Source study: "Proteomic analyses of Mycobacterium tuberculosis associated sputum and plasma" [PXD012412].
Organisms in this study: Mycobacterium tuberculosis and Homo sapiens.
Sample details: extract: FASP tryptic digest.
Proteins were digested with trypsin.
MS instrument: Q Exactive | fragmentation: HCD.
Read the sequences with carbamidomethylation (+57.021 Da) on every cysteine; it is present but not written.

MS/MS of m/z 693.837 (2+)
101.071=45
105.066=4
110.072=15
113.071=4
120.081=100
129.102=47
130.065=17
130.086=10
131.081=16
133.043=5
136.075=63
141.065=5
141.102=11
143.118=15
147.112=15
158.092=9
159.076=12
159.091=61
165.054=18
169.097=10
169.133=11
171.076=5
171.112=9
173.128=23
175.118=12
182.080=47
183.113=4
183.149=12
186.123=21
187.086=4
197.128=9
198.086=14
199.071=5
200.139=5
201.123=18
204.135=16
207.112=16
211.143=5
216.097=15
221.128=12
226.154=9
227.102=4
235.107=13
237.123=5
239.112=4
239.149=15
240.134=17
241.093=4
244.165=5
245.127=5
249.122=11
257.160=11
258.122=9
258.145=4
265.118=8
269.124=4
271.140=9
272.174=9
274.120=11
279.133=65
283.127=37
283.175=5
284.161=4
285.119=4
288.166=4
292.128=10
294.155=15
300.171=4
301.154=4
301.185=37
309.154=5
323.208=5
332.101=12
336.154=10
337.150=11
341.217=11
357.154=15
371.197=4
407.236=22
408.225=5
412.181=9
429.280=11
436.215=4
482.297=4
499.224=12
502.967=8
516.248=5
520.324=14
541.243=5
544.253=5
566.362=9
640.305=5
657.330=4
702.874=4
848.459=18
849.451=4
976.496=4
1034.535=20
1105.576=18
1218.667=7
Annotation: {"imm(F)": 120.081, "imm(Y)": 136.075, "y1": 182.080, "a2": 129.102, "y2": 283.127, "int GNC": 332.101, "int LIGG": 341.217, "int SFT": 336.154, "b3": 271.140, "y3-18": 412.181, "y2-18": 265.118, "imm(C(cam))": 133.043, "b5": 544.253, "b6-17": 640.305, "b6": 657.330}
Putative peptide: VGNCLIGGVSFTY (0.80)
Precursor neutral mass: 1385.659 Da